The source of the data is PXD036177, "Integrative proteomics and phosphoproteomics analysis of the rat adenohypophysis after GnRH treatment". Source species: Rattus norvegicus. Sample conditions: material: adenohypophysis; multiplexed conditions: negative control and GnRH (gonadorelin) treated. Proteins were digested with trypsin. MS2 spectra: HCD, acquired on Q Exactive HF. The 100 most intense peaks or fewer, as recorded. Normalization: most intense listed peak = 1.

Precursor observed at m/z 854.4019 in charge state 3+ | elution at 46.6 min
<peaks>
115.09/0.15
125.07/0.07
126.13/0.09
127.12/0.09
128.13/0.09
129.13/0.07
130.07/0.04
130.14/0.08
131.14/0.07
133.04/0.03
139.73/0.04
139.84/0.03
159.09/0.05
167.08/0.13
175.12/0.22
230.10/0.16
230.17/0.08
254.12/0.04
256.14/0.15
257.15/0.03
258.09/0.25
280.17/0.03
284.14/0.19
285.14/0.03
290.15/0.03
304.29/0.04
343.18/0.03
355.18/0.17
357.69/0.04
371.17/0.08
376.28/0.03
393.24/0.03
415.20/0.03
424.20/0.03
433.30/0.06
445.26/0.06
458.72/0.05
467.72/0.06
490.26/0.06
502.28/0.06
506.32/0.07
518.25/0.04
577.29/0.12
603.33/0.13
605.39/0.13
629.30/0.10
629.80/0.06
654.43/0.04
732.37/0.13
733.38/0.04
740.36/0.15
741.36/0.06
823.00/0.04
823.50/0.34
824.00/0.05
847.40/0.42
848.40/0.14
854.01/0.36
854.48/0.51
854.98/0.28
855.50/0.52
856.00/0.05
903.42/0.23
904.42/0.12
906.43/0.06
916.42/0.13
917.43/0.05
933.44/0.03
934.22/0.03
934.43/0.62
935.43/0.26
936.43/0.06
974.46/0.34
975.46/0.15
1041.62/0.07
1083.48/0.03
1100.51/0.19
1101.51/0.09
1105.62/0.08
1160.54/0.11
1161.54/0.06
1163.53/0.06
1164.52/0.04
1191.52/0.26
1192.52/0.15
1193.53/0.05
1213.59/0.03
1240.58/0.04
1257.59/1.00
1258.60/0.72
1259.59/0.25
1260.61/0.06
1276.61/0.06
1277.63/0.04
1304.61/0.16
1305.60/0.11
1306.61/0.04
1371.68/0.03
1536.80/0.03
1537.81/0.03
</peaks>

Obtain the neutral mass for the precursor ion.
Mass (neutral) 2560.184 Da, computed as (m/z − 1.00728) × 3.

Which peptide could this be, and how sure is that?
* [TMT6plex]-SGAGTEDSPC[Carbamidomethyl]IPWAYYSTVDR 99%

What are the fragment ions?
175.12  y1
290.15  y2
490.26  y4
577.29  y5
740.36  y6
903.42  y7
974.46  y8
1160.54  y9
1257.59  y10
629.30  y10^2+
445.26  b3
502.28  b4
603.33  b5
732.37  b6
847.40  b7
934.43  b8
1191.52  b10
1304.61  b11
916.42  b8-H2O
906.43  a8
1276.61  a11
230.10  int PC[Carbamidomethyl]-CO
256.14  int PW-CO
258.09  int PC[Carbamidomethyl]
284.14  int PW
355.18  int PWA
371.17  int PC[Carbamidomethyl]I
133.04  immonium C(cam)
159.09  immonium W
230.17  cleaved tag
126.13  reporter
127.12  reporter
128.13  reporter
129.13  reporter
130.14  reporter
131.14  reporter
257.15  int PW-CO iso1
285.14  int PW iso1
629.80  y10^2+ iso1
733.38  b6 iso1
741.36  y6 iso1
848.40  b7 iso1
904.42  y7 iso1
917.43  b8-H2O iso1
935.43  b8 iso1
936.43  b8 iso2
975.46  y8 iso1
1161.54  y9 iso1
1192.52  b10 iso1
1193.53  b10 iso2
1258.60  y10 iso1
1259.59  y10 iso2
1260.61  y10 iso3

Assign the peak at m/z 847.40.
At m/z 847.40: b7, corresponding to the first 7 residues (SGAGTED), charge 1+.